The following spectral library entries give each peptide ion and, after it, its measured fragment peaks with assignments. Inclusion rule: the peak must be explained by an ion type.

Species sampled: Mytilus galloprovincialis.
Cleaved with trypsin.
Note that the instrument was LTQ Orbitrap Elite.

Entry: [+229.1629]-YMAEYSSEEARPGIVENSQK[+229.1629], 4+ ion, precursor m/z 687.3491
#1 peak 724.354 100.0 "b4"
#2 peak 136.076 77.1 "imm. Y"
#3 peak 376.276 53.8 "y1"
#4 peak 230.171 49.8 "cleaved tag"
#5 peak 524.274 33.5 "b2"
#6 peak 887.413 29.2 "b5"
#7 peak 696.356 27.2 "a4"
#8 peak 595.312 26.1 "b3"
#9 peak 504.336 23.7 "y2"
#10 peak 705.407 18.8 "y4"
#11 peak 102.055 17.8 "imm. E"
#12 peak 817.426 13.5 "y5-NH3"
#13 peak 591.367 12.6 "y3"
#14 peak 393.232 12.3 "b1"
#15 peak 1061.477 8.8 "b7"
#16 peak 487.306 7.2 "y2-NH3"
Match confidence: secure

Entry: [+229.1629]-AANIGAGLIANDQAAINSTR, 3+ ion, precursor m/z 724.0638
#1 peak 784.452 100.0 "b7"
#2 peak 897.537 46.3 "b8"
#3 peak 230.170 30.3 "cleaved tag"
#4 peak 486.288 28.2 "b3"
#5 peak 727.429 26.6 "b6"
#6 peak 656.392 20.8 "b5"
#7 peak 661.367 13.0 "y6"
#8 peak 1089.524 12.3 "y10"
#9 peak 175.119 10.6 "y1"
#10 peak 860.462 10.1 "y8"
#11 peak 599.371 9.7 "b4"
#12 peak 732.398 8.7 "y7"
#13 peak 460.213 6.1 "y4-NH3"
#14 peak 372.245 4.6 "b2"
Match confidence: secure